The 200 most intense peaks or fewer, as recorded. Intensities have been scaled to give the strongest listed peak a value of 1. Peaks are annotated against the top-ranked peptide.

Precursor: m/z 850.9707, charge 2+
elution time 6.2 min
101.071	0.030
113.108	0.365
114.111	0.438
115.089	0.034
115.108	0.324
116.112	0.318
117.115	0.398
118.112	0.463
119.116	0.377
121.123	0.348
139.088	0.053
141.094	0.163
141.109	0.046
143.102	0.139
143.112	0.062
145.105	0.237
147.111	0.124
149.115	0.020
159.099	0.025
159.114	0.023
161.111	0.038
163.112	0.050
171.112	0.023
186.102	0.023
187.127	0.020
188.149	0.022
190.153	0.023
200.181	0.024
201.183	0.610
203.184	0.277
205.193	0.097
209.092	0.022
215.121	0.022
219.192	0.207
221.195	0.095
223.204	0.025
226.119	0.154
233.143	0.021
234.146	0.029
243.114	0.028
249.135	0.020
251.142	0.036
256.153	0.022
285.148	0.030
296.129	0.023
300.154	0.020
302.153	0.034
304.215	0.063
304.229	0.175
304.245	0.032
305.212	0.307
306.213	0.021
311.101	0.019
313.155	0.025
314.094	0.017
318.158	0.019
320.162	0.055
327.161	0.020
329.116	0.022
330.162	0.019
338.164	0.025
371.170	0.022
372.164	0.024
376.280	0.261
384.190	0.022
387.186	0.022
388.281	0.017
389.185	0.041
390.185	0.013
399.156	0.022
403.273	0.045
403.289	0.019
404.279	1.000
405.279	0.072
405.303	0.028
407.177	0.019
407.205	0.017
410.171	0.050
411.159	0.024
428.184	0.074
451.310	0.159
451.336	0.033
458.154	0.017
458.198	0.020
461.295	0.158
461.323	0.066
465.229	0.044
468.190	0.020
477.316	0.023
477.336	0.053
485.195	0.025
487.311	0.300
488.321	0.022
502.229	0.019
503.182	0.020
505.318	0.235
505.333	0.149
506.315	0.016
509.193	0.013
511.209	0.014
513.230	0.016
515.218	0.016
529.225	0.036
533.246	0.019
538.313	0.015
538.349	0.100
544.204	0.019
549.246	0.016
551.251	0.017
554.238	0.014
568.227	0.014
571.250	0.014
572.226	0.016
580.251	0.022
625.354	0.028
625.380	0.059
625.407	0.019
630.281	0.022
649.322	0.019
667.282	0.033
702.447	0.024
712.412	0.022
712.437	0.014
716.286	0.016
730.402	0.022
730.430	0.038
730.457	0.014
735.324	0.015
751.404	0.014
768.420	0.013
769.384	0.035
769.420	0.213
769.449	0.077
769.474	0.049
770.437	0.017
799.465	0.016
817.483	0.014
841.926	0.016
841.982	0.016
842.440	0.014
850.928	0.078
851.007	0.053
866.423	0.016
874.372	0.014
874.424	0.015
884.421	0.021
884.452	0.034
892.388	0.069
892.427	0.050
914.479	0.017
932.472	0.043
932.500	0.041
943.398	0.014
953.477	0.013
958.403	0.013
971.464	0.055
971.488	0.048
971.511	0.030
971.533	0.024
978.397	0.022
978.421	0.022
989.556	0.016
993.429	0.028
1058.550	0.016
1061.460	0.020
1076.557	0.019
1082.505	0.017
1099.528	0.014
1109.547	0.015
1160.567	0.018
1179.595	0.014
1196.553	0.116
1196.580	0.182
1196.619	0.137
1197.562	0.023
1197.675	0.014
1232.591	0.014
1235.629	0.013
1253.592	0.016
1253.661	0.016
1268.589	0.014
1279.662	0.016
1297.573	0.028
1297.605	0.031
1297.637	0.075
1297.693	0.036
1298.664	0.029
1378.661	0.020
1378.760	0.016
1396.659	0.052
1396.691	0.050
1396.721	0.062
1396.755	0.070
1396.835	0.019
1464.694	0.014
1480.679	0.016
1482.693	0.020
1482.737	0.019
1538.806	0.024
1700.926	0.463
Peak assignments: immonium Q = 101.071, tag reporter = 113.108, tag reporter = 114.111, tag reporter = 115.108, tag reporter = 116.112, tag reporter = 117.115, tag reporter = 118.112, tag reporter = 119.116, whole tag = 305.212, whole tag isotope = 306.213, a1+ = 376.280, b1+ = 404.279, b1+ isotope = 405.279, y1+ = 451.310, a2+ = 477.336, internal PQSDG = 485.195, b2-H2O+ = 487.311, b2+ = 505.333, y2+ = 538.349, internal PQSDGS = 572.226, y3+ = 625.380, y10++ = 649.322, a4+ = 702.447, y4+ = 712.412, b4-H2O+ = 712.437, b4+ = 730.430, y5+ = 769.449, b5-H2O+ = 799.465, b5+ = 817.483, prec-NH3++ = 842.440, y6+ = 884.452, b6-H2O+ = 914.479, b6+ = 932.500, y7-H2O+ = 953.477, y7+ = 971.488, b7-H2O+ = 971.511, b8-H2O+ = 1058.550, b8+ = 1076.557, y8-NH3+ = 1082.505, y8+ = 1099.528, y9-NH3+ = 1179.595, y9+ = 1196.619, b10-H2O+ = 1232.591, y10-H2O+ = 1279.662, y10+ = 1297.637, prec+ = 1700.926
Peptide: (itraq8)-VTPQSDGSSSK(itraq8)
Probability correct: 99%
Mods: an iTRAQ 8-plex tag on the N-terminus and an iTRAQ 8-plex tag on K11
Explained intensity: 47%
Cleavages seen: 10 of 10
Order not fixed by the main ion series: none

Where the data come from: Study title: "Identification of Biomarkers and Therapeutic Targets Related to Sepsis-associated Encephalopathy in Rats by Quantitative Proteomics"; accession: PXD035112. Derived from Rattus norvegicus. The sample: strain: Sprague-Dawley; material: whole brain tissue; time: 24 h after surgery; mixed groups: cecal ligation and puncture sepsis and sham surgery. The peptides come from proteins digested with trypsin. The measurements were made on TripleTOF 5600.